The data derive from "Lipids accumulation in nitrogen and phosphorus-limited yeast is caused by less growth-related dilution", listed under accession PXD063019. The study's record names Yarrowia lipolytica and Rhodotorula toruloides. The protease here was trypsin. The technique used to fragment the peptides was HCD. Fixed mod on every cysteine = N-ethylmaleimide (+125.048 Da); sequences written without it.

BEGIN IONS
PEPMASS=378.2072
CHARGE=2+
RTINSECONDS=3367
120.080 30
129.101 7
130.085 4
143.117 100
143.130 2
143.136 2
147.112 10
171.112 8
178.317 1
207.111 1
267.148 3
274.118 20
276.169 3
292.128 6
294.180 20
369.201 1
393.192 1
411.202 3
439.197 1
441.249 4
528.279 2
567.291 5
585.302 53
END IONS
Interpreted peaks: 147.11 = y1 +K; 294.18 = y2 +F; 441.25 = y3 +F; 528.28 = y4 +S; 585.30 = y5 +G; 171.11 = b2 +GI; 129.10 = y1-H2O; 130.09 = y1-NH3; 276.17 = y2-H2O; 567.29 = y5-H2O; 143.12 = a2; 369.20 = p-H2O²⁺; 274.12 = int. GSF-H2O; 292.13 = int. GSF; 439.20 = int. GSFF; 120.08 = immonium F
Candidates:
1) GIGSFFK 99%
PTMs: none | Mass error: -2.0 ppm | Matched intensity: 95%